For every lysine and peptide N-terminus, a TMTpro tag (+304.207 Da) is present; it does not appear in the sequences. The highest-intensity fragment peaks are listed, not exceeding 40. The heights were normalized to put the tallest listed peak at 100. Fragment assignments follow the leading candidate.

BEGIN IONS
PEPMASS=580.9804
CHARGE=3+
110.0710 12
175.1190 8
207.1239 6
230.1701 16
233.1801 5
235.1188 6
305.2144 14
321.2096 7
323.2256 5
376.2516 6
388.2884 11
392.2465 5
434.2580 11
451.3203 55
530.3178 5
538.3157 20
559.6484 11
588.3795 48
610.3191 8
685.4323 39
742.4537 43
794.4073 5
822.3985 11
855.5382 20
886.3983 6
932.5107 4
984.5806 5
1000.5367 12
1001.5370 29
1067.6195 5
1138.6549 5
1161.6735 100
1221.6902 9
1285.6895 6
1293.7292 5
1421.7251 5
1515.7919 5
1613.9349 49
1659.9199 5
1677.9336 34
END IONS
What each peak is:
  451.3203 y1+
  588.3795 y2+
  685.4323 y3+
  742.4537 y4+
  855.5382 y5+
  984.5806 y6+
  376.2516 b1+
  610.3191 b3+
  886.3983 b5+
  1067.6195 y7-CH4SO+
  1138.6549 y8-CH4SO+
  822.3985 b5-CH4SO+
  559.6484 parent-CH4SO+++
  110.0710 imm(H)
  305.2144 intact tag
Leading candidate: AM(+31.99)AM(+15.99)ELGPHK
Conf.: good
Close rivals: -
Share of listed intensity explained: 43%
Bond coverage: 8 of 9
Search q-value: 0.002
Protein's organism: Mus musculus
Measured neutral mass: 1739.919 Da

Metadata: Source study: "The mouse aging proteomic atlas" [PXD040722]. Organism: Mus musculus. Experimental condition: strain: C57BL/6J; genotype: wild type; mixed in run: ages 6, 15, 24 and 30 months. The enzyme used for digestion was trypsin. Instrument used: Orbitrap Fusion Lumos.